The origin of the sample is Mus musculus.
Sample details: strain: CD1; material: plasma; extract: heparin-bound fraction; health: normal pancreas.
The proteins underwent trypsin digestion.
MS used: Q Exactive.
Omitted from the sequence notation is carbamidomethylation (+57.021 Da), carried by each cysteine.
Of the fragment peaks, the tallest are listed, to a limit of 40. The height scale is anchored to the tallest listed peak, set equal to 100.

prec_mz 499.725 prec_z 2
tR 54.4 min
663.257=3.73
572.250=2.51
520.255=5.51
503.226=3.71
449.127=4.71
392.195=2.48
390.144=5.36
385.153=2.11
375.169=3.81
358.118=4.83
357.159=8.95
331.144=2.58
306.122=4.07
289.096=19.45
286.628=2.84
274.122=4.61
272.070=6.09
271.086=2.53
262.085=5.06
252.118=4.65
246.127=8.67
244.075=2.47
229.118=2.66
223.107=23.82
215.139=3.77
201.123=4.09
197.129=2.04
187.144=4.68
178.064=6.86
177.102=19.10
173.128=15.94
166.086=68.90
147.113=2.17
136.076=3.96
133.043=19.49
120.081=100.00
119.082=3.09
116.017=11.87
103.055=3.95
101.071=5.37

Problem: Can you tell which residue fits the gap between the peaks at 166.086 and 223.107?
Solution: Taking the difference yields 57.021, in agreement with glycine (G), residue mass 57.021.

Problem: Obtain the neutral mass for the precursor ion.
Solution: Neutral mass: 997.435 Da; formula: (m/z − 1.00728) × 2.

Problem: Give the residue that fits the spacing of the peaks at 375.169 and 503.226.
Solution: The difference is 128.057, which corresponds to glutamine (Q), residue mass 128.059.

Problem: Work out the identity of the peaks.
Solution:
Imm-Q 101.071
Imm-F 120.081
Imm-C(cam) 133.043
y1 166.086
a2 187.144
b2-H2O 197.129
b2 215.139
y2 223.107
internal TC-H2O 244.075
internal CL-CO 246.127
internal TC 262.085
internal CL 274.122
internal CQ 289.096
internal CLG 331.144
b3-H2O 357.159
b3 375.169
internal TCQ 390.144
internal CQC 449.127
b4 503.226
b5 663.257

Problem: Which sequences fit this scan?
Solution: LTCQCLGF - 99%

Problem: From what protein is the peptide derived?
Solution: Fibronectin (Fn1, P11276), residues 2321 to 2328.